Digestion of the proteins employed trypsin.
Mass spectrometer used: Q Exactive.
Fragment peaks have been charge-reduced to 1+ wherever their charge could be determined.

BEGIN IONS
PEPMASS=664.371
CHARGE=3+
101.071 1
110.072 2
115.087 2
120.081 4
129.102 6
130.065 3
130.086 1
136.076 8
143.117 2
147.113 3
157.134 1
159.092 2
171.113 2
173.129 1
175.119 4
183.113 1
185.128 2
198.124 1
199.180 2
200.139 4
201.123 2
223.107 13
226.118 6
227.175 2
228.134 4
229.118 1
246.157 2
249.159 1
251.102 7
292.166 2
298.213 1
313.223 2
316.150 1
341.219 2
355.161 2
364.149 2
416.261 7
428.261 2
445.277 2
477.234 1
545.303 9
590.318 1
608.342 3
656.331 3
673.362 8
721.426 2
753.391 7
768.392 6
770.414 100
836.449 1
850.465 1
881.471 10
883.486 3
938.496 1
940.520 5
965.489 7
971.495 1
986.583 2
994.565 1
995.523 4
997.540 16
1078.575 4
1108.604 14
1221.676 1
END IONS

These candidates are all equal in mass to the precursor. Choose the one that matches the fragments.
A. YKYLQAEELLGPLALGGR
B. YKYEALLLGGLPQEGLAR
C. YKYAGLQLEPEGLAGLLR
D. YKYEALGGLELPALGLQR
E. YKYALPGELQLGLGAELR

B, sequence YKYEALLLGGLPQEGLAR. b and y ions matched in the spectrum: 3 for A, 15 for B, 3 for C, 6 for D and 4 for E.

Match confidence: almost certain
Matched peaks: 101.071 = imm(Q) | 136.076 = imm(Y) | 143.117 = int(LG-CO) | 157.134 = int(AL-CO) | 171.113 = int(LG) | 175.119 = y(1) | 185.128 = int(AL) | 198.124 = int(PQ-CO) | 199.180 = int(LL-CO) | 226.118 = int(PQ) | 227.175 = int(LL) | 228.134 = int(LGG) | 246.157 = y(2) | 292.166 = b(2) | 298.213 = int(ALL) | 341.219 = int(LLGG) | 355.161 = int(PQE) | 364.149 = int(YEA) | 416.261 = y(4) | 477.234 = int(YEAL) | 545.303 = y(5) | 656.331 = y(6)-NH3 | 673.362 = y(6) | 753.391 = y(7)-NH3 | 768.392 = b(6) | 770.414 = y(7) | 850.465 = y(16)(2+) | 881.471 = b(7) | 940.520 = y(9) | 994.565 = b(8) | 997.540 = y(10) | 1108.604 = b(10) | 1221.676 = b(11)